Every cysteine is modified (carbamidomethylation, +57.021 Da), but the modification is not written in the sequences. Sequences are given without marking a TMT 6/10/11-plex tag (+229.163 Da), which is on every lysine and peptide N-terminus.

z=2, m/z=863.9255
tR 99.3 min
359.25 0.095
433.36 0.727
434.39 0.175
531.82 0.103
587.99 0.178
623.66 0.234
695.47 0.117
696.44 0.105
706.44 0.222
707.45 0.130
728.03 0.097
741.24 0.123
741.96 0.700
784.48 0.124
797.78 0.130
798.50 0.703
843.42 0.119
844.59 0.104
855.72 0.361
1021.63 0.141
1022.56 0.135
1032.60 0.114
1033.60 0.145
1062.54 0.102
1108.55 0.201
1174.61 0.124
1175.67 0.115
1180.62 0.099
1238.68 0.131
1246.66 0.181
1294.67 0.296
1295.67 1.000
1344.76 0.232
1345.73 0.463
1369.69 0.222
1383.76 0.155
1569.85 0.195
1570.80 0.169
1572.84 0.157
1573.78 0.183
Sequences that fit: {"EMSEYYFDGK": "probable"}
Calculated mass: 1725.8326 Da
Precursor mass error: +2.2 ppm
Intensity explained: 22%
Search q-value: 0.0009
From protein: All trans-polyprenyl-diphosphate synthase PDSS1 (PDSS1, Q5T2R2)
Neutral mass: 1725.836 Da
Residues whose order the peaks leave open: M2-E4, F7-D8, G9-K10
Marked peaks: 359.25 b1, 433.36 y2, 434.39 y2 isotope, 695.47 y4, 706.44 b4, 707.45 b4 isotope, 1021.63 y6, 1032.60 b6, 1294.67 b8

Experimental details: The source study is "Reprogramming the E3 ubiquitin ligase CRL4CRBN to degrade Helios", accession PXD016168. Sample from Homo sapiens. The protease here was trypsin. Acquisition: CID on Orbitrap Fusion Lumos. Fragment tolerance: 0.5 m/z.